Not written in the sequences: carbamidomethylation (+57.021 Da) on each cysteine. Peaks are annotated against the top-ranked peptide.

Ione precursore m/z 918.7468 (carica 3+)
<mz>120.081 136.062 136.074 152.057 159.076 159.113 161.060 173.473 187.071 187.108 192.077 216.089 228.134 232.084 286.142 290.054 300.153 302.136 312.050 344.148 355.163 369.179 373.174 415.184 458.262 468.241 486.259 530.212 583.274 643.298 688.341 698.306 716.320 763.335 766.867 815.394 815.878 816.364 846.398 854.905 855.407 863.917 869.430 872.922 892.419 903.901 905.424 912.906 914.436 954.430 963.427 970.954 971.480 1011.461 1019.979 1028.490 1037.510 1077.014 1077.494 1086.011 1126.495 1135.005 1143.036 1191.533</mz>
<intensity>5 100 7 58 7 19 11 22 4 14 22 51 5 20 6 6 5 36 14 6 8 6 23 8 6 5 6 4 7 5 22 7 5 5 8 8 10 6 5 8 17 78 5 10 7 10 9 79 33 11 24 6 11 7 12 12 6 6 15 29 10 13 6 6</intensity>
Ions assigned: none
Sequence: no confident match

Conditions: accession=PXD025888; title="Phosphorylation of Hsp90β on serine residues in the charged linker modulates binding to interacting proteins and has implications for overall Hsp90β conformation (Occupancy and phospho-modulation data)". The sample under study is from Homo sapiens. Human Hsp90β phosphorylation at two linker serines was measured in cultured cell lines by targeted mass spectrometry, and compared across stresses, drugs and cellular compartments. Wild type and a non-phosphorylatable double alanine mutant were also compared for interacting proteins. Mass spectrometer used: Orbitrap Fusion.